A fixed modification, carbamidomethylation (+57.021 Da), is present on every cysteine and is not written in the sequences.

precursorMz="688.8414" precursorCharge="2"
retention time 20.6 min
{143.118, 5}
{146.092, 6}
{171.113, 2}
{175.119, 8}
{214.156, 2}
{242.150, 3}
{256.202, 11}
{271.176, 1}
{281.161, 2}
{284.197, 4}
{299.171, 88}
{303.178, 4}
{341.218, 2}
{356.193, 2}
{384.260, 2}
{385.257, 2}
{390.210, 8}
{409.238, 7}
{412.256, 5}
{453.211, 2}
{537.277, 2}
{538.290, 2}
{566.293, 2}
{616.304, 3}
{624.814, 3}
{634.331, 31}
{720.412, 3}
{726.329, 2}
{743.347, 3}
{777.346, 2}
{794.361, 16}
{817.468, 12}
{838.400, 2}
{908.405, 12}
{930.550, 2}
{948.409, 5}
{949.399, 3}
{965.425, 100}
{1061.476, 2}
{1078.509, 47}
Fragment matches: int. IG-CO = 143.12 | int. IG = 171.11 | y(1) = 175.12 | a(3) = 271.18 | b(3)-H2O = 281.16 | b(3) = 299.17 | y(2) = 303.18 | a(4) = 384.26 | y(3) = 390.21 | b(4) = 412.26 | y(4) = 537.28 | b(6)-NH3 = 566.29 | y(5) = 634.33 | b(7)-NH3 = 726.33 | b(7) = 743.35 | y(6) = 794.36 | y(7) = 908.41 | y(8) = 965.43 | y(9)-NH3 = 1061.48 | y(9) = 1078.51
Sequence: [Acetyl]-GAKIGNCPFSQR [90%]; or GAK[Acetyl]IGNCPFSQR [5%]
Same sequence; the site is what is uncertain.
Modifications: acetylation on the N-terminus
Molecular formula: C58H93N19O18S
Calculated mass: 1375.6667 Da
Share of listed intensity explained: 82%
Bond coverage: 9 of 11
Protein match: Chloride intracellular channel protein 1 (CLIC1, O00299)
Position in protein: 18-29
Observed mass: 1375.668 Da

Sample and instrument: The sample originates from Homo sapiens. Recorded for this sample: run type: fraction series; strain: Jurkat; material: cell lysate; extract: ubiquitinated peptides (COFRADIC enrichment); method: Q Exactive. Spectra were acquired by HCD fragmentation.